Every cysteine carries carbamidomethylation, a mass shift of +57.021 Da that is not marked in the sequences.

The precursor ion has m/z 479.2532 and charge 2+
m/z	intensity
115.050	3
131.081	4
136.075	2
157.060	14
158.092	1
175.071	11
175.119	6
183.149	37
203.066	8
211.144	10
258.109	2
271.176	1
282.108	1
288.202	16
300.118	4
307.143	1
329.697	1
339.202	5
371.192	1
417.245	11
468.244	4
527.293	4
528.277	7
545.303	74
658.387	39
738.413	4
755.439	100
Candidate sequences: {"SDPIQEIR": "very high, 99%"}
Chemical formula: C40H68N12O15
Calculated monoisotopic mass: 956.4927 Da
Precursor error: -0.9 ppm
Explained intensity: 93%
Bond coverage: 6 of 7
Order not fixed by the main ion series: S1-D2
Fragment annotation: 175.119 = y1+; 288.202 = y2+; 417.245 = y3+; 545.303 = y4+; 658.387 = y5+; 329.697 = y5++; 755.439 = y6+; 203.066 = b2+; 300.118 = b3+; 158.092 = y1-NH3+; 271.176 = y2-NH3+; 527.293 = y4-H2O+; 528.277 = y4-NH3+; 738.413 = y6-NH3+; 282.108 = b3-H2O+; 175.071 = a2+; 183.149 = int(PI-CO); 211.144 = int(PI); 258.109 = int(QE); 339.202 = int(PIQ); 371.192 = int(IQE); 468.244 = int(PIQE)

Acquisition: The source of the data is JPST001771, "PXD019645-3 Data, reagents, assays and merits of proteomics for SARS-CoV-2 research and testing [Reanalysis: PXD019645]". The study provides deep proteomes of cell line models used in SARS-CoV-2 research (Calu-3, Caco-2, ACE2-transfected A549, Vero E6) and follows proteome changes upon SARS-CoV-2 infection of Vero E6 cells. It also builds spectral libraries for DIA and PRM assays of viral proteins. Cell lysates digested, peptides fractionated into many fractions (possibly stable isotope labelled), analysed by LC-MS/MS on an Orbitrap Fusion Lumos; reanalysed with MaxQuant. Sample details: material: cells. Proteins were digested with trypsin. The peptides were measured on Orbitrap Fusion Lumos.